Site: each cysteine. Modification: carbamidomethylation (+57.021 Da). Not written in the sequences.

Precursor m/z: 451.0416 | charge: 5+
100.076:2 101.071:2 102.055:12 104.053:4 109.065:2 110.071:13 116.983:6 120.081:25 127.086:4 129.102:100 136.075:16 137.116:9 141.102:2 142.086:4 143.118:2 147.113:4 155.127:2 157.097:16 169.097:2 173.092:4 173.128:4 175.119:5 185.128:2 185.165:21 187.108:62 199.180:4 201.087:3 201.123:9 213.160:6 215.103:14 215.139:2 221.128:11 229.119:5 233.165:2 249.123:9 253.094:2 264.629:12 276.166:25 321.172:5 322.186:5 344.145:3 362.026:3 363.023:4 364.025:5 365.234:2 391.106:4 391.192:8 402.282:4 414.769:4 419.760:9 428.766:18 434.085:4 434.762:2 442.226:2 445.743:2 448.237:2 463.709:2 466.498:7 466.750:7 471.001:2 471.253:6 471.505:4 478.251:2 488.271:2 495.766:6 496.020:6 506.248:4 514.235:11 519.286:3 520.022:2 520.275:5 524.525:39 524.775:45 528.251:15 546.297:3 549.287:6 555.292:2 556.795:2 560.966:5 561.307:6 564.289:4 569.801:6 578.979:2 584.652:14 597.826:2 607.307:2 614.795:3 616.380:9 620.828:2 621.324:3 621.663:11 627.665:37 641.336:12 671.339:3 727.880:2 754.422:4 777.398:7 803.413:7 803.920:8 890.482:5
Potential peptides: {"GVDVEAAKRAEEELLLHDTR": "high"}
Mods: none; Molecular formula: C95H159N29O34; Explained intensity: 34%; Source protein: Protein phosphatase 1 regulatory subunit 12C (PPP1R12C, Q9BZL4); Species: Homo sapiens; Precursor neutral mass: 2250.172 Da
Ions assigned: immonium E = 102.055, immonium H = 110.071, a2 = 129.102, b2 = 157.097, y1 = 175.119, y4(2+) = 264.629, y2 = 276.166, y5(2+) = 321.172, int DVE = 344.145, y3 = 391.192, y4 = 528.251, y14(3+) = 560.966, y15(3+) = 584.652, y16(3+) = 627.665, y5 = 641.336, y6 = 754.422

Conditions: Biological source: Homo sapiens. Sample conditions: material: breast tumour tissue (FFPE) spiked with super-SILAC mix. The sample was digested using trypsin. Fragmentation method: HCD.